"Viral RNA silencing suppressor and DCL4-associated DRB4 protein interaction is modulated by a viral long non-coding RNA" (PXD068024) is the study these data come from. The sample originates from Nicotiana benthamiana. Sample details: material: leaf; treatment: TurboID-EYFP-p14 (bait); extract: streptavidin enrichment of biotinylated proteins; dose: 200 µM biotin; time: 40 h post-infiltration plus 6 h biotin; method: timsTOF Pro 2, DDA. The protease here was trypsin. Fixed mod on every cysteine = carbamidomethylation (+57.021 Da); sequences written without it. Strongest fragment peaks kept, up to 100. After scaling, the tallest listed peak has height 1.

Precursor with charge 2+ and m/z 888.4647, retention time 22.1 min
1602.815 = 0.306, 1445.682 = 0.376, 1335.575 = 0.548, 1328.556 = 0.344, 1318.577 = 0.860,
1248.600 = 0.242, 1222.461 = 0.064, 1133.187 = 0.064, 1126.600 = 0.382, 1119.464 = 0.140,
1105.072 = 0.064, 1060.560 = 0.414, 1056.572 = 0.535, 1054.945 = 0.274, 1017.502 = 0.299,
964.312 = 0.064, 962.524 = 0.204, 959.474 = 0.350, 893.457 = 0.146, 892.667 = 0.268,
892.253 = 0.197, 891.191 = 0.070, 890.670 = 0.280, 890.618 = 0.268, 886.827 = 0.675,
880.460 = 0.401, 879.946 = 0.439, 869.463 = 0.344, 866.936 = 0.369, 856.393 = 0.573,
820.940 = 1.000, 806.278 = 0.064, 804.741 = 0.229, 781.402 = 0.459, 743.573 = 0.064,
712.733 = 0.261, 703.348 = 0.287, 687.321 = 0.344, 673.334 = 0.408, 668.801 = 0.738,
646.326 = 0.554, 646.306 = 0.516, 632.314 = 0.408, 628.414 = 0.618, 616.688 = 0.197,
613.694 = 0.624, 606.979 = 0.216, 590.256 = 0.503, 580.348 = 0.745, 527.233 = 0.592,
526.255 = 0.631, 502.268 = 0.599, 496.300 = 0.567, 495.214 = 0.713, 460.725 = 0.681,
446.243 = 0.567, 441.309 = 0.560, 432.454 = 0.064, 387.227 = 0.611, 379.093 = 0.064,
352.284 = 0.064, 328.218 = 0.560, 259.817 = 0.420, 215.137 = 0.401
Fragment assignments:
m/z 446.243: y3
m/z 632.314: y5
m/z 703.348: y6
m/z 1017.502: y9
m/z 1335.575: y12
m/z 781.402: y14(2+)
m/z 215.137: b2
m/z 328.218: b3
m/z 441.309: b4
m/z 1445.682: b14
m/z 1318.577: y12-NH3
m/z 869.463: b8-H2O
m/z 1126.600: b11-H2O
m/z 879.946: prec-NH3(2+)
Peptide call: TLLISCAQSVAADDRR
Estimated probability: 90%
Could also be: none found
Modifications: only the fixed ones
Chemical formula: C72H126N24O26S
Monoisotopic mass: 1774.8996 Da
Intensity explained: 26%
Bond coverage: 8 of 15
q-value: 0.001
Order taken from the database: T1-L2, S5-A7, Q8-V10, A12-D13